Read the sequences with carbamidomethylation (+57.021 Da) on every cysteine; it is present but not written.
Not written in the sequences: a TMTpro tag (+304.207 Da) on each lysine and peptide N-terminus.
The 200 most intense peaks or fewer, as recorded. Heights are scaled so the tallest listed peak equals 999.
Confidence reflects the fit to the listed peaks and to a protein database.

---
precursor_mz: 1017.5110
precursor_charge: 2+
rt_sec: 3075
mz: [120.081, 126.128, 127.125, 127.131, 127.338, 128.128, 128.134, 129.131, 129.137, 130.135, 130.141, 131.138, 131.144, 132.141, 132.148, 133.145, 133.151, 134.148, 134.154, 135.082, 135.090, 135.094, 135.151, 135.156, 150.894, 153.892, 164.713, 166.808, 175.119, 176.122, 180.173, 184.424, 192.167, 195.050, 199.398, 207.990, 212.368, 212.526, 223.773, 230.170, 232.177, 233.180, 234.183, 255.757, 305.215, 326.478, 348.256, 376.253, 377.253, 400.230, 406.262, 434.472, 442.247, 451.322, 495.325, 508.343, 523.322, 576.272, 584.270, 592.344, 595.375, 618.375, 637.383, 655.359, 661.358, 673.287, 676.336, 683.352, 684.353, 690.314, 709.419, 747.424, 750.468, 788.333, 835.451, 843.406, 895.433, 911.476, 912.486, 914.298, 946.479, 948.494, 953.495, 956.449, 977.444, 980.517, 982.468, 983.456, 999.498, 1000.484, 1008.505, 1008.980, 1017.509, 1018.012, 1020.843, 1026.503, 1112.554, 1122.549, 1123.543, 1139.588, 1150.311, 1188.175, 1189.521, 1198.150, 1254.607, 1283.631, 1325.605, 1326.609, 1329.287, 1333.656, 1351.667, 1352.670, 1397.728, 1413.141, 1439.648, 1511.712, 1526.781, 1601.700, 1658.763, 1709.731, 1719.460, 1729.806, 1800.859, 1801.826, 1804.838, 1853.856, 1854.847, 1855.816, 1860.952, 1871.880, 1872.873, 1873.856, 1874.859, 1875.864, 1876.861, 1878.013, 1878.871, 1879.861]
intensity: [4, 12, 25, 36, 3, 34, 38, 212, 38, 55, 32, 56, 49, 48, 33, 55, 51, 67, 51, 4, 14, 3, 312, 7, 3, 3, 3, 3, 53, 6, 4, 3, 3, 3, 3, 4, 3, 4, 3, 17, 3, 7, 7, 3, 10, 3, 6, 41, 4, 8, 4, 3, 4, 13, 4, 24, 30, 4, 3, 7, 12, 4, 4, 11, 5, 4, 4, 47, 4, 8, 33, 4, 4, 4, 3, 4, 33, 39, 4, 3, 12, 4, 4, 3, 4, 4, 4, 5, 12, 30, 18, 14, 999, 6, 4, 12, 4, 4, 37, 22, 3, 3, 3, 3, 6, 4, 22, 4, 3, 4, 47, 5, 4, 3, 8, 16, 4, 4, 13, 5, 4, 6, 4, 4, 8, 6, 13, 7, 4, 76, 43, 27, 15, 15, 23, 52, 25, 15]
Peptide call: AFCPDLDSDNSGK (confidence 0.99)
Formula: C74[13C]14H138N18[15N]4O30S
Calculated mass: 2033.0021 Da
Intensity explained: 78%
Source protein: Zinc transporter ZIP6 (Slc39a6, Q8C145)
Species: Mus musculus
Order not fixed by the main ion series: S8-D9
Fragment annotation:
y1 451.322
y2 508.343
y3 595.375
y4 709.419
y6 911.476
y7 1026.503
y8 1139.588
y9 1254.607
y10 1351.667
y10(2+) 676.336
y11 1511.712
y12 1658.763
b1 376.253
b2 523.322
b3 683.352
b5 895.433
b7 1123.543
b9 1325.605
b10 1439.648
y10-H2O 1333.656
a1 348.256
a2 495.325
a3 655.359
p(2+) 1017.509
immonium F 120.081
whole tag 305.215
tag reporter 126.128
tag reporter 127.125
tag reporter 127.131
tag reporter 128.128
tag reporter 128.134
tag reporter 129.131
tag reporter 129.137
tag reporter 130.135
tag reporter 130.141
tag reporter 131.138
tag reporter 131.144
tag reporter 132.141
tag reporter 132.148
tag reporter 133.145
tag reporter 133.151
tag reporter 134.148
tag reporter 134.154
tag reporter 135.151
tag reporter 135.156
b1 13C 377.253
b3 13C 684.353
y6 13C 912.486
p(2+) 13C 1018.012
b9 13C 1326.609
y10 13C 1352.670

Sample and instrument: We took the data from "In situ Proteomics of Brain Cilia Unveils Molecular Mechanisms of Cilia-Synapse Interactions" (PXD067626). Sample source (organism): Mus musculus. Sample conditions: extract: streptavidin-enriched biotinylated proteins; fraction: fraction 4. Proteins were cut into peptides with trypsin. Precursors were fragmented using HCD.